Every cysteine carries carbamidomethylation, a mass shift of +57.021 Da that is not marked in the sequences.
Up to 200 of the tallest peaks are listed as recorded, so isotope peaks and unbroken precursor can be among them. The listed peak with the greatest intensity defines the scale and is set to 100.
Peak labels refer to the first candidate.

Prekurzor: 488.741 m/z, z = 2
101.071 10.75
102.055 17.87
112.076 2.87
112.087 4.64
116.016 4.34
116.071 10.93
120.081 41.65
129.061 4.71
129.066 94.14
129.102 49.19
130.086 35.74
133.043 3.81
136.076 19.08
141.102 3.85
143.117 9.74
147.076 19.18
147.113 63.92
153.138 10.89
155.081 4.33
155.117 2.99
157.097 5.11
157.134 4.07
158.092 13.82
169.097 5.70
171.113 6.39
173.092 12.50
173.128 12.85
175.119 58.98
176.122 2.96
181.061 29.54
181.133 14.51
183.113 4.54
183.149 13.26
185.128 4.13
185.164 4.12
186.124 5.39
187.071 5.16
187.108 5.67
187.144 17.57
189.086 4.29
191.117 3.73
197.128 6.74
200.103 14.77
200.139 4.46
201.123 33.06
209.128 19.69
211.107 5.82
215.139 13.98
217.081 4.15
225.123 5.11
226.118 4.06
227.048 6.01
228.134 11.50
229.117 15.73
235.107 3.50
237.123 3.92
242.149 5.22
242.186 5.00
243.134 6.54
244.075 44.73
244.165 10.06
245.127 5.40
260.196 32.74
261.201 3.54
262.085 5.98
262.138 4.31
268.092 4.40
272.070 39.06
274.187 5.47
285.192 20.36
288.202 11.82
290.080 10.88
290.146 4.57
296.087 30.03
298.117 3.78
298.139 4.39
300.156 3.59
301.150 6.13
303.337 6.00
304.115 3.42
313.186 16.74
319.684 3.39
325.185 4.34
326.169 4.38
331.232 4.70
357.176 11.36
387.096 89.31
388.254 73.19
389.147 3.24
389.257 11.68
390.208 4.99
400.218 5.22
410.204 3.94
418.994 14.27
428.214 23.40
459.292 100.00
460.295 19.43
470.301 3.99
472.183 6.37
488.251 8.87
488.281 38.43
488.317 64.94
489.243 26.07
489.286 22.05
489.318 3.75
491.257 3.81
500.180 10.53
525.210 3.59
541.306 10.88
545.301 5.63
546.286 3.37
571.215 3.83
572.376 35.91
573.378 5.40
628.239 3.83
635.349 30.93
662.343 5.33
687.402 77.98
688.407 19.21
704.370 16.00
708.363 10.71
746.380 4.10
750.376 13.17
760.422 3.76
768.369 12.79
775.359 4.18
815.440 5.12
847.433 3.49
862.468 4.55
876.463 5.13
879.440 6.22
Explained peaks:
* 147.113 = y1+
* 260.196 = y2+
* 331.232 = y3+
* 388.254 = y4+
* 459.292 = y5+
* 572.376 = y6+
* 687.402 = y7+
* 847.433 = y8+
* 290.080 = b2+
* 129.102 = y1-H2O+
* 130.086 = y1-NH3+
* 242.186 = y2-H2O+
* 272.070 = b2-H2O+
* 387.096 = b3-H2O+
* 500.180 = b4-H2O+
* 571.215 = b5-H2O+
* 628.239 = b6-H2O+
* 102.055 = a1+
* 262.085 = a2+
* 200.103 = AGA internal
* 242.149 = LAG internal
* 300.156 = DLA internal
* 313.186 = LAGA internal
* 357.176 = DLAG internal
* 389.147 = CDL internal
* 133.043 = imm(C(cam))
* 261.201 = y2+ M+1
* 389.257 = y4+ M+1
* 460.295 = y5+ M+1
* 573.378 = y6+ M+1
* 688.407 = y7+ M+1
Top hit: ECDLAGAIK - 99%
Elemental formula: C40H69N11O15S; Calculated mass: 975.4695 Da; Intensity explained: 40%; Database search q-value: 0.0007; Order not shown by the fragments: none

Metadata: For digestion, trypsin was used. Spectrometer: Q Exactive HF.